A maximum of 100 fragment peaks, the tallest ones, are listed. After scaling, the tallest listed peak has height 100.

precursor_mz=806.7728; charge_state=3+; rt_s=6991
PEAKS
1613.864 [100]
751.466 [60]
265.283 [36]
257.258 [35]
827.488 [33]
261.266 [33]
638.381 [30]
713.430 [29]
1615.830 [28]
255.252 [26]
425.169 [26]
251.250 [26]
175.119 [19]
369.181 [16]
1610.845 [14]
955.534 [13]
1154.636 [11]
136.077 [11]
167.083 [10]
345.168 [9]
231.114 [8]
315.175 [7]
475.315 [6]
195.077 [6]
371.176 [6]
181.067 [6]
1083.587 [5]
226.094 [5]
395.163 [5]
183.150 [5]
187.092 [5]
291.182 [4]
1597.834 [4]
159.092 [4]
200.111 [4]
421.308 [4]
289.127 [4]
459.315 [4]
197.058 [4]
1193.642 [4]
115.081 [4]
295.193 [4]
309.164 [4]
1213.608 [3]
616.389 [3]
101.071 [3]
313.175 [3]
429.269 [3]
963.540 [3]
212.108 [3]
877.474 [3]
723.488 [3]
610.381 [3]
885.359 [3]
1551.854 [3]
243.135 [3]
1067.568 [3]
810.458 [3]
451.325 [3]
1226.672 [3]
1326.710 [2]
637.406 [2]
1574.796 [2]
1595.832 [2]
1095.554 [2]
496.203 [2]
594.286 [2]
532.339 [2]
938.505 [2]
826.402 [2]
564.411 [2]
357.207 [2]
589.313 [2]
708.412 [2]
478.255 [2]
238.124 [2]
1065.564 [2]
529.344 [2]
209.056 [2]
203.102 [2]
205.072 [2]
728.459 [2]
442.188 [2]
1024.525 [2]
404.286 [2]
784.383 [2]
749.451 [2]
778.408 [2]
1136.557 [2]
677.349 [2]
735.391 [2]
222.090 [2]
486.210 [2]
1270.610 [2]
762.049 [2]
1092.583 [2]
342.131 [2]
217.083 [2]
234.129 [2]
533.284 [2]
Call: [TMTpro]-VAYIPDETAAQQNPSLQLR (near certain, 99%)
PTMs: a TMTpro tag on the N-terminus | Error: +3.7 ppm | Explained intensity: 32% | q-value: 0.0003 | Observed mass: 2417.297 Da | Residues whose order the peaks leave open: P5-D6, L16-L18
What each peak is:
101.071,imm Q
136.077,imm Y
175.119,y1
342.131,int. PDE
404.286,b1
475.315,b2
529.344,y4
533.284,y9-H2O++
610.381,a3
616.389,y5
638.381,b3
713.430,y6
751.466,b4
810.458,y7-NH3
827.488,y7
938.505,y8-NH3
955.534,y8
963.540,b6
1065.564,y9-H2O
1083.587,y9
1092.583,b7
1154.636,y10
1193.642,b8
1326.710,y12
1574.796,b12-NH3

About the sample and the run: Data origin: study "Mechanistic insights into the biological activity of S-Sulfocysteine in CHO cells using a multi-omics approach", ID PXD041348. In terms of species, the sample is from Cricetulus griseus. The sample was digested using trypsin. Data were collected on timsTOF Pro.